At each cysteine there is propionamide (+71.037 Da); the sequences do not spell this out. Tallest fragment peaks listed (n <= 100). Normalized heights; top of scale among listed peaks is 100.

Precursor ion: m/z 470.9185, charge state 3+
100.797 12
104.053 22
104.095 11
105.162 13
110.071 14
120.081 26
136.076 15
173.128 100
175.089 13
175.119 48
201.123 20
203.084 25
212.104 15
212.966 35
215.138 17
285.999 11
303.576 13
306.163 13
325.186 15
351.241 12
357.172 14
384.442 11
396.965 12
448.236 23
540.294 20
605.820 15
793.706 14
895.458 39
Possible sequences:
#1 SIMALSDGGKLYR | 90%
PTMs: none | Theoretical neutral mass: 1409.7337 Da | Mass error: -0.0 ppm | Explained intensity: 57% | Bond coverage: 4 of 12 | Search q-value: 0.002 | Protein: Calbindin (CALB1, P04467) | Location: 237-249 | Residues whose order the peaks leave open: S1-I2, A4-L5, S6-Y12
Peak assignments:
ion	m/z
Imm-M	104.053
Imm-Y	136.076
a2	173.128
internal MA-CO	175.089
y1	175.119
b2	201.123
internal MA	203.084
y8^2	448.236
y10^2	540.294
y11^2	605.820
y8	895.458

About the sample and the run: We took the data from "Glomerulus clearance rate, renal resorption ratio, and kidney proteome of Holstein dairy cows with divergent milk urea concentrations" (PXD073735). The sample comes from Bos taurus. Sample details: strain: German Holstein; material: kidney cortex and medulla; medium: total mixed ration, 15% crude protein. Proteolysis: trypsin. The instrument was Q Exactive HF.